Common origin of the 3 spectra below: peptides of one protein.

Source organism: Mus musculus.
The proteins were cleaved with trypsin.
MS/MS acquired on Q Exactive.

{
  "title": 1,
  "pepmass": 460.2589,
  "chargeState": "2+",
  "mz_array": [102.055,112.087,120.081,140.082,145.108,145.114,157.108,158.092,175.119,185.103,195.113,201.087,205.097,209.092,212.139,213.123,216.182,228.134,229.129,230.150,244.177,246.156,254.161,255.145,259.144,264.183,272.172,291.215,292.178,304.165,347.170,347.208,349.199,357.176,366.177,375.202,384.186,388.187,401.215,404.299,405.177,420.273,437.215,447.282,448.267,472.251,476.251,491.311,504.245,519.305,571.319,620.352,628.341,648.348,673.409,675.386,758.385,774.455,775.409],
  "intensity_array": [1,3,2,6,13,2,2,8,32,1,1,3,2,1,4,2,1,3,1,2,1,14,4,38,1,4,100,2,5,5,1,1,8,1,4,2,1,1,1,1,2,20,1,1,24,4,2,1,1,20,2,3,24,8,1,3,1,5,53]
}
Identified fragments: y1 (175.119), y2 (272.172), y3 (401.215), y4 (472.251), y5 (571.319), y6 (628.341), b1 (292.178), b2 (349.199), b3 (448.267), b4 (519.305), b5 (648.348), y1-H2O (157.108), y1-NH3 (158.092), y2-H2O (254.161), y2-NH3 (255.145), y3-NH3 (384.186), a1 (264.183), a3 (420.273), a4 (491.311), a5 (620.352), internal-AE (201.087), internal-GVA (228.134), internal-GVAE (357.176), E immonium (102.055), R-NH3 immonium (112.087), F immonium (120.081), tag ion (145.108)
Proposed sequence: [iTRAQ4plex]-FGVAEPR, 99%

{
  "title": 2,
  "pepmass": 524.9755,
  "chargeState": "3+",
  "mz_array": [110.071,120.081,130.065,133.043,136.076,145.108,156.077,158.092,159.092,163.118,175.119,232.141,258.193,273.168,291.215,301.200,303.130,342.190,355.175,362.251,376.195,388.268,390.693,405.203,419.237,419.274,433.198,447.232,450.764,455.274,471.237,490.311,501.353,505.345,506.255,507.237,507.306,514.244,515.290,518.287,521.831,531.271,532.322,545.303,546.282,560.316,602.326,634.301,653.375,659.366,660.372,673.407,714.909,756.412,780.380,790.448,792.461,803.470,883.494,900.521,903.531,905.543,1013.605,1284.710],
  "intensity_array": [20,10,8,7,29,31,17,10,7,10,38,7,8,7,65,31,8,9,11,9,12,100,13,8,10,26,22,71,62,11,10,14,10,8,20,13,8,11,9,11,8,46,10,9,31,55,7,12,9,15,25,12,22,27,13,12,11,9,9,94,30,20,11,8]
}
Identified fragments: y1 (175.119), y4 (531.271), y5 (803.470), y6 (900.521), y6^2+ (450.764), y7 (1013.605), y7^2+ (507.306), b1 (232.141), b3 (376.195), b4 (447.232), b5 (560.316), b6 (673.407), b8^2+ (521.831), y1-NH3 (158.092), y4-NH3 (514.244), y6-NH3 (883.494), a4 (419.237), a5 (532.322), tag ion (145.108)
Proposed sequence: [iTRAQ4plex]-SSGALLPK[iTRAQ4plex]PQMR, 99%

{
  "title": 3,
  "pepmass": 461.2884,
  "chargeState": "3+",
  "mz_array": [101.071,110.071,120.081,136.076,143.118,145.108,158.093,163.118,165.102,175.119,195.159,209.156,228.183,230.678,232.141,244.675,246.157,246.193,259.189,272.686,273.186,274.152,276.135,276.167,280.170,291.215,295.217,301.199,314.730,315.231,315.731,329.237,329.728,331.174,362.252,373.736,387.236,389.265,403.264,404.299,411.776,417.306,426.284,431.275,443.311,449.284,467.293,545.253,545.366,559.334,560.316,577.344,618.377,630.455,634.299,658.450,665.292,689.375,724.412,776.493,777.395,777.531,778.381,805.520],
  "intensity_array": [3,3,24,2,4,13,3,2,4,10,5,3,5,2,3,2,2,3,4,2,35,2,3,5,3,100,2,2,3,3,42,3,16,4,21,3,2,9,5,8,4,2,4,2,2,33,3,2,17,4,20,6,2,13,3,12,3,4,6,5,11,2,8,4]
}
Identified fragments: y1 (291.215), y2 (362.252), y3 (449.284), y4 (577.344), y5 (724.412), b1 (417.306), b1^2+ (209.156), b2^2+ (244.675), b3 (545.366), b3^2+ (273.186), b4 (658.450), b4^2+ (329.728), b5 (805.520), b5^2+ (403.264), b6^2+ (467.293), y3-H2O (431.275), y4-H2O (559.334), y4-NH3 (560.316), y4-H2O^2+ (280.170), a4 (630.455), internal-FQ (276.135), Q immonium (101.071), F immonium (120.081), tag ion (145.108)
Proposed sequence: [iTRAQ4plex]-K[iTRAQ4plex]AGIFQSAK[iTRAQ4plex], 99%

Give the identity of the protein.
Cytochrome c oxidase subunit 6C (Cox6c, Q9CPQ1).

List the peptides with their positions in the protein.
SSGALLPKPQMR (2-13), FGVAEPR (40-46), KAGIFQSAK (68-76).

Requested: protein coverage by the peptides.
The coverage comes to 28 of 76 residues, or 37%.